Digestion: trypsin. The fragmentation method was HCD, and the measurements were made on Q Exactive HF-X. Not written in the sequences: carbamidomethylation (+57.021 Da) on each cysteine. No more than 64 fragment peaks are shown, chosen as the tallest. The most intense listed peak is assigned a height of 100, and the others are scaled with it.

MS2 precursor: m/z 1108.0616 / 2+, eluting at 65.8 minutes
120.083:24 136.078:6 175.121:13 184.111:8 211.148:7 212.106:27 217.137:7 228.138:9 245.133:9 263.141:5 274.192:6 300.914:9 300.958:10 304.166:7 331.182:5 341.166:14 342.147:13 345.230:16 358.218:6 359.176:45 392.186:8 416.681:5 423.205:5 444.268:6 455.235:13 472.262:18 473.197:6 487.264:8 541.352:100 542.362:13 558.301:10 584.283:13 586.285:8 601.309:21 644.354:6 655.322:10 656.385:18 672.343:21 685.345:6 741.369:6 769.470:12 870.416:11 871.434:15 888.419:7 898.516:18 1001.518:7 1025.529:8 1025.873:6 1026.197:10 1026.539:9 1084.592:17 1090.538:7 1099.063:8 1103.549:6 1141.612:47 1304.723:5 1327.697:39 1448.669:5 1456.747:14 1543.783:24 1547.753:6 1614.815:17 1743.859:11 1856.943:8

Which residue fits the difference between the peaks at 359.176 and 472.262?
Gap: 113.086 | Match: leucine or isoleucine (L/I) | Residue mass: 113.084

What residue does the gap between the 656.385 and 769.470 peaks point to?
The observed gap, 113.085, agrees with the residue mass of leucine or isoleucine (L/I), 113.084.

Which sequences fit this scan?
NPFLEASEWGWEIDPVGLR
Probability: 99%
Runners-up: none

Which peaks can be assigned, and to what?
y5 541.35
y10 1141.61
b3 359.18
y11 1327.70
b2 212.11
y13 1543.78
immonium F 120.08
b6 672.34
b5 601.31
b4 472.26
y8 898.52
y6 656.39
y14 1614.82
y9 1084.59
y3 345.23
y12 1456.75
b3-H2O 341.17
y1 175.12
b3-NH3 342.15
b4-NH3 455.24
b5-NH3 584.28
y7 769.47
y15 1743.86
b8-H2O 870.42
PFLEA internal 558.30
b6-NH3 655.32
PF internal 245.13
PFLE internal 487.26
prec-H2O²⁺ 1099.06
a2 184.11
y16 1856.94
b8 888.42
PF-CO internal 217.14
PFL internal 358.22
a6 644.35
b7-H2O 741.37
a4 444.27
a3 331.18

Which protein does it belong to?
Glycoside hydrolase family 1 protein (RAK27_07755, A0AAW9JTG2, Carnobacterium maltaromaticum), residues 337 to 355.